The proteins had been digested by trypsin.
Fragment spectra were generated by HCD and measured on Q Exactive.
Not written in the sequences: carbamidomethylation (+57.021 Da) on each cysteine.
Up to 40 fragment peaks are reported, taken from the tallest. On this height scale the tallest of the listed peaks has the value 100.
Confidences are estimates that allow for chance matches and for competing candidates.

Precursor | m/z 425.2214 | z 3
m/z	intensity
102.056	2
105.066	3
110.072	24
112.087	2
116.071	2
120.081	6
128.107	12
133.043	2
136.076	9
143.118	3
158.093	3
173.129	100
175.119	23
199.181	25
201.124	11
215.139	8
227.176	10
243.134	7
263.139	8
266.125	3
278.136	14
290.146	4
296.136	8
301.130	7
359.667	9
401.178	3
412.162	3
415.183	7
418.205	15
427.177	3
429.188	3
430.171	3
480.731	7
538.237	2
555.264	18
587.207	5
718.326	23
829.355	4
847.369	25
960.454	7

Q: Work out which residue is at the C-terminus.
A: Arginine, symbol R.

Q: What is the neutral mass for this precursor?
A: It comes to 1272.642 Da, via (m/z − 1.00728) × 3.

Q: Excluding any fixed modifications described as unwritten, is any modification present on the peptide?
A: Nope.

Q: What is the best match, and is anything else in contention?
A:
1. SIILEYHQDR (confidence 99%)

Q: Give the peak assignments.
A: E immonium = 102.056 | H immonium = 110.072 | R-NH3 immonium = 112.087 | Y immonium = 136.076 | y1-NH3 = 158.093 | a2 = 173.129 | y1 = 175.119 | II-CO internal = 199.181 | b2 = 201.124 | LE-CO internal = 215.139 | II internal = 227.176 | LE internal = 243.134 | HQ internal = 266.125 | y4++ = 278.136 | y2 = 290.146 | YH internal = 301.130 | y5++ = 359.667 | y3-NH3 = 401.178 | EYH-H2O internal = 412.162 | y6-H2O++ = 415.183 | y3 = 418.205 | YHQ internal = 429.188 | EYH internal = 430.171 | y7++ = 480.731 | y4-NH3 = 538.237 | y4 = 555.264 | y5 = 718.326 | y6-H2O = 829.355 | y6 = 847.369 | y7 = 960.454